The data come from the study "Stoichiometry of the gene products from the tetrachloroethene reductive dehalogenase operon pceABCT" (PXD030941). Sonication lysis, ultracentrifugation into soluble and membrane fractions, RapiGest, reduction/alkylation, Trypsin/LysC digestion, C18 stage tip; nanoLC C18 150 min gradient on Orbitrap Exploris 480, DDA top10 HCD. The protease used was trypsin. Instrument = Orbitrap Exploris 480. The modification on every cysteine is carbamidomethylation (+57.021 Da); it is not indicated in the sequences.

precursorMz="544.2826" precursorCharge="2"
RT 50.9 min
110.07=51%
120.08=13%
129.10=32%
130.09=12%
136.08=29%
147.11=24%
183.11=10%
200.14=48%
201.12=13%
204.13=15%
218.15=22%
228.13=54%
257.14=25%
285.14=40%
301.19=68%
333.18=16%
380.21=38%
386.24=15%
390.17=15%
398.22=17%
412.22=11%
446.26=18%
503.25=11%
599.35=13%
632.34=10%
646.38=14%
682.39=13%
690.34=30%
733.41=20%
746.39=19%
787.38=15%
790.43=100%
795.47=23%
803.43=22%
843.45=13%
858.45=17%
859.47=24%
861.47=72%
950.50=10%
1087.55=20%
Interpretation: HFLPYEPGK - very high
Modifications: none; Elemental formula: C53H74N12O13; Backbone bonds with an ion: 6 of 8; Neutral mass: 1086.551 Da; Specificity: one end was not made by the enzyme; Order taken from the database: P4-E6
Assignments: 110.07 [H immonium]; 120.08 [F immonium]; 129.10 [y1-H2O]; 130.09 [y1-NH3]; 136.08 [Y immonium]; 147.11 [y1]; 204.13 [y2]; 257.14 [a2]; 285.14 [b2]; 301.19 [y3]; 380.21 [b3-H2O]; 390.17 [int(PYE)]; 398.22 [b3]; 412.22 [y4-H2O]; 503.25 [int(LPYE)]; 690.34 [y6]; 787.38 [b6]; 803.43 [y7]; 950.50 [y8]